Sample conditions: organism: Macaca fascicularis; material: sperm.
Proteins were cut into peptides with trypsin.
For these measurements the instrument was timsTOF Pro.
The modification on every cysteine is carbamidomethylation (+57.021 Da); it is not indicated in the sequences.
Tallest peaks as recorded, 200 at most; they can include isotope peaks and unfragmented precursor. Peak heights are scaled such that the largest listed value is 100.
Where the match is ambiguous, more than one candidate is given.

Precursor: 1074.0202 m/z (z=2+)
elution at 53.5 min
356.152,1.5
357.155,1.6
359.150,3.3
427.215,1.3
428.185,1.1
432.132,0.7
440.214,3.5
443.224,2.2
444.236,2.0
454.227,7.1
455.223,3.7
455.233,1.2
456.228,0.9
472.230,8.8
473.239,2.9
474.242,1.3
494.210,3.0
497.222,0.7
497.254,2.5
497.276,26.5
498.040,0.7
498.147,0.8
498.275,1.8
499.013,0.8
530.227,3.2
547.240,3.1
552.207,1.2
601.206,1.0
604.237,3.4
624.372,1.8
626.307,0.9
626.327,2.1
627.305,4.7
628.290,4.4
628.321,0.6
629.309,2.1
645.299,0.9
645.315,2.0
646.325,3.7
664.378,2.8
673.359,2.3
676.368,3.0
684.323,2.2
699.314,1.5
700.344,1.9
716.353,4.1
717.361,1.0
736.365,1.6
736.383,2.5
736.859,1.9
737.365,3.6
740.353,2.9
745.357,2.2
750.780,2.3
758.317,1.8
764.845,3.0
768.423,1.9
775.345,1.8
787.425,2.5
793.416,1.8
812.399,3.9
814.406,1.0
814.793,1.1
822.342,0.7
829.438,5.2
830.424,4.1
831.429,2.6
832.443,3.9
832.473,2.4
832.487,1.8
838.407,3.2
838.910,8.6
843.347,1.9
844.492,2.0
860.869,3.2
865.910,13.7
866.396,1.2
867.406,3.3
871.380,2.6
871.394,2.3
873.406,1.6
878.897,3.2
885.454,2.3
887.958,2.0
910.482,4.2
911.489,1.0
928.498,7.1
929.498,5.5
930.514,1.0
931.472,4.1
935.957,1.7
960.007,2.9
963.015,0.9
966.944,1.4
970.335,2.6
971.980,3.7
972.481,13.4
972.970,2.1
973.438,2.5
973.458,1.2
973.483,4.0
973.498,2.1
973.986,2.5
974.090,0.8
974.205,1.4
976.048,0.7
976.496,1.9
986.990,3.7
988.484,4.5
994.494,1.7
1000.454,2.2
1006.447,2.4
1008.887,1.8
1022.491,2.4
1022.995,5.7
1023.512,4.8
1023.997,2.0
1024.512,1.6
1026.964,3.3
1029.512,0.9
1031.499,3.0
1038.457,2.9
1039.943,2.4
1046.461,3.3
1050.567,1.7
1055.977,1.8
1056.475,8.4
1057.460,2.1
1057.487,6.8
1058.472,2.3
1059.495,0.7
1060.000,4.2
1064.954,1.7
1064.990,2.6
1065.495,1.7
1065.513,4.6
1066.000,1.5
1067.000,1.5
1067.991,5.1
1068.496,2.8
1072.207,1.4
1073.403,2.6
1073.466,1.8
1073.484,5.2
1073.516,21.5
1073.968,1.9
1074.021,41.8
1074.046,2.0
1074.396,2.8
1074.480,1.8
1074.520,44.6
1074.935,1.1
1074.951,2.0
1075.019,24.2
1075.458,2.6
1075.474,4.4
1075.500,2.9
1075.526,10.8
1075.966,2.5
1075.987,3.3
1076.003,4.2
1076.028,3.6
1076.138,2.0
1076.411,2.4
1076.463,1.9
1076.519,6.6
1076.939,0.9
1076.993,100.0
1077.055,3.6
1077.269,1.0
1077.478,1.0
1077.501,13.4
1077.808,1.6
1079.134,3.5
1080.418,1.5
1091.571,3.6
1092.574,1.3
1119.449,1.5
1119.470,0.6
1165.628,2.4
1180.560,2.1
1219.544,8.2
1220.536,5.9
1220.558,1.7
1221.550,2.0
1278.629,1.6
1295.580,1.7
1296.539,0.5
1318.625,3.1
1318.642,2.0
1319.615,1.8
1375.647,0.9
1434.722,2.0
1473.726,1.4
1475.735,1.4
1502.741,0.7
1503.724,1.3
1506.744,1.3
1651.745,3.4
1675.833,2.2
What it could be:
  DATSK[+43.0058]VALVYGQMNEPPGAR - 35%
Peak labels:
y5	497.276
y6	626.327
y7	740.353
y8	871.394
y10	1056.475
y11	1219.544
y12	1318.625
y14	1502.741
b6	645.315
b7	716.353
b8	829.438
b9	928.498
b10	1091.571
b19 2+	986.990
y10-H2O	1038.457
y18-H2O 2+	971.980
y18-NH3 2+	972.481
b6-H2O	627.305
b6-NH3	628.290
b7-NH3	699.314
b8-NH3	812.399
b9-H2O	910.482
b14-H2O	1503.724
b16-NH3 2+	865.910
parent-NH3 2+	1065.513
parent 2+	1074.021
y5 isotope	498.275
b7 isotope	717.361
b9-H2O isotope	911.489
b9 isotope	929.498
y10 isotope	1057.487
b10 isotope	1092.574